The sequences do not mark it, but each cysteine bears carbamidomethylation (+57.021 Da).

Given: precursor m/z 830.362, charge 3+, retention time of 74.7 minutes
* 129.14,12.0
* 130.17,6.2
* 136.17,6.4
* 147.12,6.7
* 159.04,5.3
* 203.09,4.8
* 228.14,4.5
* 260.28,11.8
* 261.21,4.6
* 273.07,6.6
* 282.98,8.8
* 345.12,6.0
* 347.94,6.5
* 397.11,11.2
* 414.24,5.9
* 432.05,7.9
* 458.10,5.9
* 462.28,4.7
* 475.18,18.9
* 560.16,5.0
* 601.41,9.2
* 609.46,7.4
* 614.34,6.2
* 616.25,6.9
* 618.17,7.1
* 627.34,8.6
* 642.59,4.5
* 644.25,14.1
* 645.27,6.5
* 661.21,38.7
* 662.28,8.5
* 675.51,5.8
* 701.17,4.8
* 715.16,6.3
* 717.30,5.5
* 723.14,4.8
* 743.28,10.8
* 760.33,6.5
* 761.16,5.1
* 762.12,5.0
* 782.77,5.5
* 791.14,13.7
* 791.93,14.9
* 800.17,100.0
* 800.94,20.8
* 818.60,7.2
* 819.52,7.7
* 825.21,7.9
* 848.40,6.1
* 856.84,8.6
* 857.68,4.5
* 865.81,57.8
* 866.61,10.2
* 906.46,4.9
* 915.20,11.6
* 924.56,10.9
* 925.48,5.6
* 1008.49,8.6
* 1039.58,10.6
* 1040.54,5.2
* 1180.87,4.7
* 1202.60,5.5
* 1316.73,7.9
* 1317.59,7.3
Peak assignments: 147.12 (y1 +K) | 260.28 (y2 +L) | 462.28 (y4 +SD) | 609.46 (y5 +F) | 924.56 (y8 +SNN) | 1039.58 (y9 +D) | 1202.60 (y10 +Y) | 1316.73 (y11 +N) | 723.14 (y12++ +K) | 800.17 (y14++ +PG) | 865.81 (y15++ +M) | 915.20 (y16++ +V) | 475.18 (b4) | 661.21 (b5 +W) | 760.33 (b6 +V) | 129.14 (y1-H2O) | 819.52 (y7-H2O) | 791.14 (y14-H2O++) | 228.14 (b2-H2O) | 458.10 (b4-NH3) | 644.25 (b5-NH3 or b11++) | 136.17 (immonium Y) | 159.04 (immonium W) | 662.28 (b5 iso1) | 925.48 (y8 iso1) | 1040.54 (y9 iso1) | 1317.59 (y11 iso1)
Suggested sequence: [Carbamyl]-SDDNWVMPGKNYDSNNFSDLK
P(correct): 0.80
Alternative assignments: none

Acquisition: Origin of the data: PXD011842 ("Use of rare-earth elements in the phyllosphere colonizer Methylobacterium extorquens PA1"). Sample source (organism): Methylorubrum extorquens PA1. Recorded for this sample: strain: PA1; material: bacterial cells. Enzymatic digestion was performed using trypsin. Spectra were recorded on Orbitrap Fusion using HCD fragmentation. Fragment m/z values are accurate only to about 0.5.